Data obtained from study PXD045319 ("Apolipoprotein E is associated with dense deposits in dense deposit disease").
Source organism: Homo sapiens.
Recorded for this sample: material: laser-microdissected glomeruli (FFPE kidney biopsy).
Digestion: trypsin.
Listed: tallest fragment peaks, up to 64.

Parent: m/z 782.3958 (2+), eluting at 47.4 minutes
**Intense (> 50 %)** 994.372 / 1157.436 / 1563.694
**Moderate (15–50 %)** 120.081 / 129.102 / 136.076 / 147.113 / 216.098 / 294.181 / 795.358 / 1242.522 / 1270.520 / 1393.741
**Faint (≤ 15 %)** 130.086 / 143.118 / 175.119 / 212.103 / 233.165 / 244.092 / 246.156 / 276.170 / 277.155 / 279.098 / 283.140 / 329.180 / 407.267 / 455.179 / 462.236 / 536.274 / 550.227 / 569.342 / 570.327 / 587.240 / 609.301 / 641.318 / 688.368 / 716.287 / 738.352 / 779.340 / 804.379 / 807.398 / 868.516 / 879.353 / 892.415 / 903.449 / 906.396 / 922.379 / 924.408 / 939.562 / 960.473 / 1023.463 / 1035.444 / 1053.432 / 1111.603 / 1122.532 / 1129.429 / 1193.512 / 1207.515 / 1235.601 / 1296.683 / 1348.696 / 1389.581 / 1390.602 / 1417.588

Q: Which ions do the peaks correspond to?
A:
| m/z | ion |
|---|---|
| 147.113 | y1+ +K |
| 550.227 | y4+ +C[Carbamidomethyl]NE |
| 779.340 | y6+ +TQ |
| 892.415 | y7+ +L |
| 1023.463 | y8+ +M |
| 1122.532 | y9+ +V |
| 1235.601 | y10+ +I |
| 1348.696 | y11+ +I |
| 216.098 | b2+ +SQ |
| 329.180 | b3+ +I |
| 129.102 | y1-H2O+ |
| 130.086 | y1-NH3+ |
| 609.301 | y10-H2O++ |

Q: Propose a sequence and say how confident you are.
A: SQIIVMLTQC[Carbamidomethyl]NEK (prob. 99%)
Likely co-fragmented peptide: AFVHWYVGEGM[Oxidation]EEGEFSEAR (3+, m/z 782.68): y1+ 175.119, y2+ 246.156, b5+ 641.318, y7+ 795.358, b6+ 804.379, b7+ 903.449, y8+ 924.408, b8+ 960.473